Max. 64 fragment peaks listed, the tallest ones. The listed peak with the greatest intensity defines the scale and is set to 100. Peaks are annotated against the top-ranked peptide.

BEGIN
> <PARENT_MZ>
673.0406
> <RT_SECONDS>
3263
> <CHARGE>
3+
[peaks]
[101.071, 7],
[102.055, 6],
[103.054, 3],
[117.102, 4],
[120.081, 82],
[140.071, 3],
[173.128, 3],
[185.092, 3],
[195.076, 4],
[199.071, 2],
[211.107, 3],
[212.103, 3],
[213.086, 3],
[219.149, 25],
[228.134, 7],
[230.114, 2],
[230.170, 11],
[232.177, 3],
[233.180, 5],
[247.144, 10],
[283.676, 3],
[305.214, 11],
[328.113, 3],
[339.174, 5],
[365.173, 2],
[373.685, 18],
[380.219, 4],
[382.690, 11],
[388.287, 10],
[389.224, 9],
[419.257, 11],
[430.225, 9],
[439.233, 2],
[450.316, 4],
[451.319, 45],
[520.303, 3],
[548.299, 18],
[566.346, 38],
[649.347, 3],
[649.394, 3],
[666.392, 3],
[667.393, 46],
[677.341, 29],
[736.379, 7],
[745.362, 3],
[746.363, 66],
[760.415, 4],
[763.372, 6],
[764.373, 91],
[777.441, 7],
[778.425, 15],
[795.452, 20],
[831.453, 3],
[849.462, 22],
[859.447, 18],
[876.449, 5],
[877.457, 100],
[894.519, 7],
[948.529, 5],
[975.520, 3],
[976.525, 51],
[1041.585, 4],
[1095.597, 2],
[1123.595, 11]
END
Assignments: immonium Q = 101.071; immonium E = 102.055; immonium F = 120.081; internal QT-H2O = 212.103; internal VF-CO = 219.149; internal VQ = 228.134; internal QT = 230.114; internal VF = 247.144; y2++ = 283.676; whole tag = 305.214; y4-H2O++ = 389.224; b1 = 419.257; y1 = 451.319; a2 = 520.303; b2 = 548.299; y2 = 566.346; a3 = 649.347; y3 = 667.393; b3 = 677.341; a4 = 736.379; b4-H2O = 746.363; b4 = 764.373; y4-H2O = 777.441; y4-NH3 = 778.425; y4 = 795.452; a5 = 849.462; b5-H2O = 859.447; b5 = 877.457; y5 = 894.519; a6 = 948.529; b6 = 976.525; y6 = 1041.585; a7 = 1095.597; b7 = 1123.595
Putative peptide: (tmtpro)-NEESLVFVQTDK(tmtpro)
Certainty: very high, 99%
PTMs: a TMTpro tag on the N-terminus and a TMTpro tag on K12; Calculated monoisotopic mass: 2016.1025 Da; Explained intensity: 84%; Source protein: Alpha-2-macroglobulin (A2M, Q7SIH1); Protein positions: 124-135; Precursor neutral mass: 2016.100 Da; Order not fixed by the main ion series: none

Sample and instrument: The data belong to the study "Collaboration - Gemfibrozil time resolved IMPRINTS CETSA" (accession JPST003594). The sample comes from Homo sapiens. Experimental condition: strain: PC3; fraction: 7. Enzymatic digestion was performed using trypsin. The peptide ions were fragmented by HCD; the mass spectrometer was Q Exactive.